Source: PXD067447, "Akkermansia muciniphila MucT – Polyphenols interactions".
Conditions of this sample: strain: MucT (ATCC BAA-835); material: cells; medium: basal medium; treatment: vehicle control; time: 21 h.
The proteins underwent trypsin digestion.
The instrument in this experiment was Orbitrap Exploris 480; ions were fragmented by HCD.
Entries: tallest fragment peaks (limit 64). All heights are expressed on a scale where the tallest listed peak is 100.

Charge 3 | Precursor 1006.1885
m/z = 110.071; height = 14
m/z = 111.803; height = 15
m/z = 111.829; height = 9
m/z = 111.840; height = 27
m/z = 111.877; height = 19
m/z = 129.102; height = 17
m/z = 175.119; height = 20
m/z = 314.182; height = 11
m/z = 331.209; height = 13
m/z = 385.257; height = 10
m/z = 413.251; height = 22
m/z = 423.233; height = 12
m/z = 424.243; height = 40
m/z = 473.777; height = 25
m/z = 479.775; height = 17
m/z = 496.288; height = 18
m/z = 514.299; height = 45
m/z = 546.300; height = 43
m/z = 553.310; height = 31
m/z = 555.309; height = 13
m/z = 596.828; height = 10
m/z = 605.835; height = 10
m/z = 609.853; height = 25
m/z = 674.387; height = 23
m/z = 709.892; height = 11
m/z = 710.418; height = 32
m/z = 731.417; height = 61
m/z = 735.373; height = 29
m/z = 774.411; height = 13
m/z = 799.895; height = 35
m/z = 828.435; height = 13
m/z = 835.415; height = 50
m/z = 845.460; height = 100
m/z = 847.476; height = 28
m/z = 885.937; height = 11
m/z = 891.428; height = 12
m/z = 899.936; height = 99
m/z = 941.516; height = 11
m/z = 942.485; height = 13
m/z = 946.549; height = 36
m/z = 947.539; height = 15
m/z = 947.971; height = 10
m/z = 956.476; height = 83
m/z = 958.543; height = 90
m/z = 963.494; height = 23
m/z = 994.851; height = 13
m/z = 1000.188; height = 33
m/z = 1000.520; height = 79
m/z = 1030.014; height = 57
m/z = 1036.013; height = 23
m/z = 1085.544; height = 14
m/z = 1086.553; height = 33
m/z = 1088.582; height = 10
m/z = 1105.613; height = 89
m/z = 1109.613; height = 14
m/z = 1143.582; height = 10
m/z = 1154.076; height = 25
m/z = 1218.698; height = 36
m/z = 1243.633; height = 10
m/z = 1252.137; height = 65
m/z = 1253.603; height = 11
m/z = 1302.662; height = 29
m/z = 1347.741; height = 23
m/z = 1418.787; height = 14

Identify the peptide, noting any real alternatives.
KGQVTPVHVYTSGDEAELFLNGKSQGVR (prob. 99%)

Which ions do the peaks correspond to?
  175.119 y1
  331.209 y3
  546.300 y5
  731.417 y7
  845.460 y8
  423.233 y8^2
  958.543 y9
  479.775 y9^2
  1105.613 y10
  553.310 y10^2
  1218.698 y11
  609.853 y11^2
  1347.741 y12
  1418.787 y13
  709.892 y13^2
  774.411 y14^2
  1036.013 y19^2
  1085.544 y20^2
  1154.076 y21^2
  1252.137 y23^2
  1302.662 y24^2
  963.494 y27^3
  314.182 b3
  413.251 b4
  514.299 b5
  710.418 b7
  847.476 b8
  424.243 b8^2
  946.549 b9
  473.777 b9^2
  1109.613 b10
  555.309 b10^2
  605.835 b11^2
  735.373 b14^2
  799.895 b15^2
  835.415 b16^2
  899.936 b17^2
  956.476 b18^2
  1030.014 b19^2
  1086.553 b20^2
  1143.582 b21^2
  828.435 y8-NH3
  941.516 y9-NH3
  1088.582 y10-NH3
  496.288 b5-H2O
  596.828 b11-H2O^2
  891.428 b17-NH3^2
  947.971 b18-NH3^2
  385.257 a4
  1000.188 p-H2O^3
  1000.520 p-NH3^3
  110.071 imm(H)